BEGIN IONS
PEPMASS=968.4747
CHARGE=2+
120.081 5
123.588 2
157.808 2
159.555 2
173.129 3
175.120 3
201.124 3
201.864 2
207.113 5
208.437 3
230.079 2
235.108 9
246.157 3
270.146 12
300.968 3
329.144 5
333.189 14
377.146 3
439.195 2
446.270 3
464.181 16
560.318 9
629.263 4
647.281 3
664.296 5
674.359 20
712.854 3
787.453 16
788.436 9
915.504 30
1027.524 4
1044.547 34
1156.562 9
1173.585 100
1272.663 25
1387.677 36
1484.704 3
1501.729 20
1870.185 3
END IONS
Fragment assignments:
- 175.120: y1
- 246.157: y2
- 333.189: y3
- 446.270: y4
- 560.318: y5
- 674.359: y6
- 787.453: y7
- 915.504: y8
- 1044.547: y9
- 1173.585: y10
- 1272.663: y11
- 1387.677: y12
- 1501.729: y13
- 201.124: b2
- 664.296: b6
- 1027.524: y9-NH3
- 1156.562: y10-NH3
- 1484.704: y13-NH3
- 270.146: b3-H2O
- 173.129: a2
- 207.113: int(SF-CO)
- 230.079: int(ND)
- 235.108: int(SF)
- 329.144: int(NDV)
- 377.146: int(FND)
- 464.181: int(SFND)
- 120.081: imm F
Suggested sequence: VTSFNDVEEQLNNLSAR
Estimated confidence: almost certain, 99%
Also possible: none
Theoretical neutral mass: 1934.9334 Da
Precursor error: +0.8 ppm
Matched intensity: 91%
Source protein: Centromere-associated protein E-like isoform X1 (LOC113507252, A0A7E5X0I2)
Organism: Trichoplusia ni
Neutral mass: 1934.935 Da
Order not fixed by the main ion series: V1-T2, S3-F4

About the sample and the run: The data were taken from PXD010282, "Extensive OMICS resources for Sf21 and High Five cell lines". The study covers Spodoptera frugiperda and Trichoplusia ni. The digesting enzyme was trypsin. Charge deconvolution was applied to those fragments whose charge was readable.